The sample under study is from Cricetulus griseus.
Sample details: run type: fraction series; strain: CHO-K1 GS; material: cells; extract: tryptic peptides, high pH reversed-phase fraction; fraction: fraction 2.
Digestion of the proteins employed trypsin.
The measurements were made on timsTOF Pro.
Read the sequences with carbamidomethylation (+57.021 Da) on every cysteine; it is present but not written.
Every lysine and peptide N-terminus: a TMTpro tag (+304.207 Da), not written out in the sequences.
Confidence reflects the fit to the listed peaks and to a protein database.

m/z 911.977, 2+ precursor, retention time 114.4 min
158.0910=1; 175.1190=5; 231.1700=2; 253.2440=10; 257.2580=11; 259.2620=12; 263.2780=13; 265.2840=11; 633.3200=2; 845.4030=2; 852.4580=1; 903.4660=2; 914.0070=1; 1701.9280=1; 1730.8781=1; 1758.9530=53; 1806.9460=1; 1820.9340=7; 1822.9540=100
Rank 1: M(ox)INLSVPDTIDER [0.90]
PTMs: oxidation on M1
Formula: C71[13C]7H132N18[15N]2O27S
Calculated mass: 1821.9467 Da
Matched intensity: 47%
Bond coverage: 3 of 12
Neutral mass: 1821.939 Da
Residues the ladder does not order: M1-V6, P7-D8, T9-E12
Fragment ions: 158.0910 is y1-17; 175.1190 is y1; 633.3200 is y5; 845.4030 is y7; 903.4660 is precursor-17^2; 1822.9540 is precursor